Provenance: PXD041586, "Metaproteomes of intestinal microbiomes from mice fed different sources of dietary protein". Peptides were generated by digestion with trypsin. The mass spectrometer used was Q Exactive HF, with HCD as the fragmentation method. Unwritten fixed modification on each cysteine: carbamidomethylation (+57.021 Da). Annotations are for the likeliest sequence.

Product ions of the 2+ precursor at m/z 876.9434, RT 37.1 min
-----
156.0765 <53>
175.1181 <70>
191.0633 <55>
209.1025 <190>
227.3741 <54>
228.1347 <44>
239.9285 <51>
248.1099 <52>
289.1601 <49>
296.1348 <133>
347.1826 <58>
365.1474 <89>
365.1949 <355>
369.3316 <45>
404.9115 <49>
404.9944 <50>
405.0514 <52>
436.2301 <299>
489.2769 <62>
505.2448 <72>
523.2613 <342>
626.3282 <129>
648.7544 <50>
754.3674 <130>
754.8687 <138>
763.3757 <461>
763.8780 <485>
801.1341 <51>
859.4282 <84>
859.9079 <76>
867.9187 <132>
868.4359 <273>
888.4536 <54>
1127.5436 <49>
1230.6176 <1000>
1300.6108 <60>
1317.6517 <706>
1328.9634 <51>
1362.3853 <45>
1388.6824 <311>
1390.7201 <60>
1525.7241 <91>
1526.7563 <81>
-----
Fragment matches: y1 175.1181, y2 289.1601, y4 489.2769, y5 626.3282, y7 888.4536, y11 1230.6176, y12 1317.6517, y13 1388.6824, y14 1525.7241, y14^2+ 763.3757, b2 228.1347, b3 365.1949, b4 436.2301, b5 523.2613, b11 1127.5436, y12-NH3 1300.6108, y14-H2O^2+ 754.3674, y14-NH3^2+ 754.8687, b3-H2O 347.1826, b5-H2O 505.2448, precursor-NH3^2+ 868.4359, internal HA 209.1025, internal HAS 296.1348, y14^2+ M+1 763.8780
Interpretation: VQHASPSGTYVHTVNR - very high
Formula: C75H117N25O24
Monoisotopic mass: 1751.8703 Da
Explained intensity: 82%
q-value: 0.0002
Neutral mass: 1751.872 Da